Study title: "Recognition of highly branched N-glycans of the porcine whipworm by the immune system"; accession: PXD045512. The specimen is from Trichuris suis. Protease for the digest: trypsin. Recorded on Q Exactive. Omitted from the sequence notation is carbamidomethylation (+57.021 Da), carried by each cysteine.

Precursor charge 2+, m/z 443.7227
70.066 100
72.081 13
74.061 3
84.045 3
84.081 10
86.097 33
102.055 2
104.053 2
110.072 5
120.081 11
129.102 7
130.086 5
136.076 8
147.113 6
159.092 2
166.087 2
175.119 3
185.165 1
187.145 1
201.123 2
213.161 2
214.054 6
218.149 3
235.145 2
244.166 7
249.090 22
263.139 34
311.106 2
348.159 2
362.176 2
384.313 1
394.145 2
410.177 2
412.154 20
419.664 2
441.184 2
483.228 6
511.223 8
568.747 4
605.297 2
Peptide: TM[Oxidation]YVIPF (prob. 98%)
Modified residues: oxidation on M2 | Molecular formula: C43H63N7O11S | Calculated mass: 885.4306 Da | Error: +0.2 ppm | Explained intensity: 78% | Cleavages seen: 5 of 6 | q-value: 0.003 | Species: Trichuris suis | Precursor neutral mass: 885.431 Da | Termini: one end was not made by the enzyme | Order not shown by the fragments: T1-M2
Fragment ions:
Imm-P 70.066
y_2 263.139
Imm-L/I 86.097
b_2 249.090
b_3 412.154
Imm-V 72.081
Imm-F 120.081
Imm-Y 136.076
b_4 511.223
a_4 483.228
a_1 74.061
y_1 166.087
Imm-M 104.053
M[Oxidation]YV internal 410.177
b_3-H2O 394.145
M[Oxidation]Y internal 311.106
VI internal 213.161
VI-CO internal 185.165